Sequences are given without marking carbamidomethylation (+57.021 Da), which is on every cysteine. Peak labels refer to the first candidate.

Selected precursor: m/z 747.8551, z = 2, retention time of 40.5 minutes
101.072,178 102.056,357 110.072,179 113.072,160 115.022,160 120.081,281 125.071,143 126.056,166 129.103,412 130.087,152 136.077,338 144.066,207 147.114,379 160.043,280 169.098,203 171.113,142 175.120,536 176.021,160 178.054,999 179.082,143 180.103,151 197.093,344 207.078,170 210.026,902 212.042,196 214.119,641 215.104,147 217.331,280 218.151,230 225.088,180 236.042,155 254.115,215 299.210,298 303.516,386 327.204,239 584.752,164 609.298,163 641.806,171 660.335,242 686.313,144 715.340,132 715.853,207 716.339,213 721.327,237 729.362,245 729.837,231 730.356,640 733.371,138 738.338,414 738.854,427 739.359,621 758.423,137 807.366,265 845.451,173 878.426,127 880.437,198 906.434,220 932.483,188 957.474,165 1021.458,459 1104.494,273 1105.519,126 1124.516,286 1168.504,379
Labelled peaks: imm Q = 101.07, imm E = 102.06, y_1-18 = 129.10, y_1-17 = 130.09, y_1 = 147.11, b_3 = 214.12, y_2 = 218.15, a_4 = 299.21, b_4 = 327.20, y_10^2+ = 584.75, y_6 = 660.34, p-64^2+ = 715.85, p-18^2+ = 738.85, p-18^2+ iso1 = 739.36, y_7 = 807.37, y_8 = 906.43, y_9 = 1021.46, y_10 = 1168.50
Possible sequences:
- GGVIM[+15.9949]DVM[+15.9949]NAEQAK | very high, 99%
Mods: oxidation on M5 and oxidation on M8 | Chemical formula: C60H103N17O23S2 | Calculated mass: 1493.6854 Da | Mass error: +6.8 ppm | Share of listed intensity explained: 34% | Bond coverage: 8 of 13 | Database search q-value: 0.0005 | Order taken from the database: G1-V3, N9-Q12

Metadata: The biological material was derived from Cohnella sp. Sample conditions: strain: 56 VKM B-36720; genome: JAZDQE000000000; material: culture supernatant (secretome); extract: in-gel tryptic digest. The proteins underwent trypsin digestion. Mass spectrometer: Q Exactive HF. Fragmentation method: HCD.